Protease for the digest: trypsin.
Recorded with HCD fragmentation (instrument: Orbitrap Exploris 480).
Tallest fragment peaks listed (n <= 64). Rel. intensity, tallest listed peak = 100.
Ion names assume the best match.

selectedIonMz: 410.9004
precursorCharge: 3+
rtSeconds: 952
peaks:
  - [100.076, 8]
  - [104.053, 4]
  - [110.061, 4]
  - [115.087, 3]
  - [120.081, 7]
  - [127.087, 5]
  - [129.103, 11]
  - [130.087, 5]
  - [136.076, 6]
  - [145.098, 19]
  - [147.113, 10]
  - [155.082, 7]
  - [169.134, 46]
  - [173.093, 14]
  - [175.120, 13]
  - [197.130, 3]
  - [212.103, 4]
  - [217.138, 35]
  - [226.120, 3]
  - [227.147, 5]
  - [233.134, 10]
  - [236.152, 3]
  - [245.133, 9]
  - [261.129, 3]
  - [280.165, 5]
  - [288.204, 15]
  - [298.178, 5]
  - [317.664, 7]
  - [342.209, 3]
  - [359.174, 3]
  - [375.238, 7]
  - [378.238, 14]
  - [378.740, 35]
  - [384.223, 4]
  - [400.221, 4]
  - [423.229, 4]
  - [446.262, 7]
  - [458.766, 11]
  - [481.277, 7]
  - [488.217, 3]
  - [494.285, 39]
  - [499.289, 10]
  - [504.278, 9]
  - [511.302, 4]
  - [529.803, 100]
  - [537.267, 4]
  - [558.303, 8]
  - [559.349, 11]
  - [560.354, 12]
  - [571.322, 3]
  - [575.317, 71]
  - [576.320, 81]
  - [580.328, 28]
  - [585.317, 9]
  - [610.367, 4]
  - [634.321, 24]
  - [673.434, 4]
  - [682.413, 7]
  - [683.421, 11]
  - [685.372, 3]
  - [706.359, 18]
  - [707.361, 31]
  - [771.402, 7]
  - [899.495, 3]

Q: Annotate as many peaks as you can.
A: 145.098 [a2], 155.082 [b2-H2O], 173.093 [b2], 175.120 [y1], 226.120 [b3-H2O], 288.204 [y2], 400.221 [y3-NH3], 458.766 [y7^2+], 494.285 [y8^2+], 529.803 [y9^2+], 571.322 [y10-H2O^2+], 580.328 [y10^2+], 685.372 [y5-NH3], 899.495 [y7-NH3]

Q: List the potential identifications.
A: ATAATIREELR
Reliability: very strong
Alternative assignments: none found

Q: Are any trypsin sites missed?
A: Cleavage was missed after R7, for a total of 1.

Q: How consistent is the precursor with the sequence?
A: The calculated m/z equals 410.8982; accordingly, the error equals +5.3 ppm.

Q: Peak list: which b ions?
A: b2.

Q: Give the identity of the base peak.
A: At m/z 529.803: y9^2+, corresponding to the last 9 residues (AATIREELR), charge 2+.